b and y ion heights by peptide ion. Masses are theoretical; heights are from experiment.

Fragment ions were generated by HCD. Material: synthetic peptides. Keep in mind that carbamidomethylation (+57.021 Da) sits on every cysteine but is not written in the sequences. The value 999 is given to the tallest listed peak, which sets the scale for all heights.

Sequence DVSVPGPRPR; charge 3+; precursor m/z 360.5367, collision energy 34
175.119	90	y1
215.103	50	b2
263.166	20	y4^2
272.172	30	y2
291.677	20	y5^2
340.204	999	y6^2
389.738	80	y7^2
433.254	470	y8^2
525.326	10	y4
582.347	30	y5
679.400	150	y6

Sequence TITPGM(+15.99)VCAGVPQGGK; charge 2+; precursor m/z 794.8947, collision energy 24
215.139	80	b2
261.156	30	y3
316.187	90	b3
486.267	260	y5
637.305	999	y13^2
642.357	30	y7
687.829	579	y14^2
713.394	20	y8
716.365	10	b7
873.425	50	y9
972.493	30	y10
1103.522	60	b11
1176.550	20	y12
1273.603	140	y13
1374.650	30	y14

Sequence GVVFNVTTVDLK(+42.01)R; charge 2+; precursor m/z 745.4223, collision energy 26
157.097	80	b2
175.119	60	y1
256.166	260	b3
345.224	40	y2
403.234	40	b4
458.309	70	y3
517.277	60	b5
573.336	230	y4
616.345	110	b6
617.843	50	y10^2
667.377	20	y11^2
672.404	160	y5
717.393	30	b7
773.452	290	y6
874.499	999	y7
973.568	300	y8
1087.611	370	y9
1234.679	260	y10
1333.747	30	y11

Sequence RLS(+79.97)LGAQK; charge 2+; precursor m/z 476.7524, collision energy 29
147.113	999	y1
270.192	340	b2
275.171	210	y2
304.152	30	b5^2
339.670	40	b6^2
346.208	130	y3
403.230	160	y4
437.191	40	b3
516.314	240	y5
607.296	460	b5
678.333	639	b6
683.312	60	y6
806.392	420	b7

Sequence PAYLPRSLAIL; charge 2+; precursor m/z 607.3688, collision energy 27
132.102	156	y1
169.097	467	b2
245.186	78	y2
332.160	195	b3
445.245	78	b4
449.761	26	b8^2
485.279	519	b9^2
541.821	143	b10^2
542.297	999	b5
769.493	234	y7
882.577	65	y8
898.515	26	b8
969.552	661	b9
1045.641	130	y9
1082.636	52	b10
1116.678	52	y10

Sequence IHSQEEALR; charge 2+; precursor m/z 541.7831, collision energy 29
175.119	40	y1
251.150	559	b2
338.182	60	b3
359.240	30	y3
485.241	799	y8^2
488.283	40	y4
617.325	50	y5
745.384	130	y6
795.363	10	b7
832.416	999	y7
969.475	20	y8

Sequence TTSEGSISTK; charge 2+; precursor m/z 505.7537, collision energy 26
147.113	30	y1
203.103	410	b2
248.160	20	y2
290.135	10	b3
335.193	80	y3
404.706	40	y8^2
419.177	30	b4
448.277	20	y4
455.230	100	y9^2
535.309	40	y5
592.330	380	y6
721.373	190	y7
808.405	999	y8
909.452	60	y9

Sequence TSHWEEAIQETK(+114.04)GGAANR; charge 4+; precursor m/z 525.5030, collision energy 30
175.119	70	y1
244.632	20	y5^2
273.143	10	y6^2
289.162	100	y2
326.146	110	b3
360.199	280	y3
385.659	40	b6^2
394.212	200	y7^2
420.221	40	y11^3
421.177	120	b7^2
431.236	140	y4
444.736	260	y8^2
477.719	20	b8^2
488.258	280	y5
509.257	110	y9^2
512.225	100	b4
545.279	999	y6
573.286	190	y10^2
629.829	90	y11^2
641.268	140	b5
665.347	50	y12^2
770.310	270	b6
787.417	110	y7
841.348	869	b7
888.465	120	y8
954.432	140	b8
1017.507	70	y9

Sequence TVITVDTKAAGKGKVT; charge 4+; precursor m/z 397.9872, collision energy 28
120.066	80	y1
197.127	60	y6^3
201.123	460	b2
219.134	40	y2
314.207	30	b3
320.866	160	y10^3
330.706	10	y7^2
347.229	10	y3
366.224	40	y8^2
392.231	90	y12^3
404.250	50	y4
415.255	20	b4
425.914	160	y13^3
430.272	90	y9^2
457.605	60	b14^3
463.608	260	y14^3
480.795	270	y10^2
490.628	10	b15^3
496.631	10	y15^3
514.324	30	b5
529.298	140	b11^2
532.345	10	y5
538.309	519	y11^2
587.843	769	y12^2
589.367	80	y6
629.350	100	b6
638.367	999	y13^2
660.404	80	y7
694.909	20	y14^2
731.441	130	y8
859.536	20	y9
960.584	20	y10
1075.611	30	y11

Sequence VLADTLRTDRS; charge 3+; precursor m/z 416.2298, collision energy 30
106.050	100	y1
213.160	50	b2
262.151	70	y2
424.733	280	y7^2
478.226	30	y4
482.246	80	y8^2
517.765	999	y9^2
574.307	649	y10^2

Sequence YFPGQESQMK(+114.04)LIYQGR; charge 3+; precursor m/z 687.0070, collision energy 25
175.119	10	y1
232.140	30	y2
311.139	150	b2
360.199	50	y3
496.288	20	y7^2
523.262	210	y4
561.808	20	y8^2
636.346	150	y5
669.353	30	y10^2
733.875	10	y11^2
749.430	120	y6
797.904	20	y12^2
826.415	50	y13^2
874.941	999	y14^2
948.475	20	y15^2
991.568	30	y7
1122.609	10	y8
1337.699	10	y10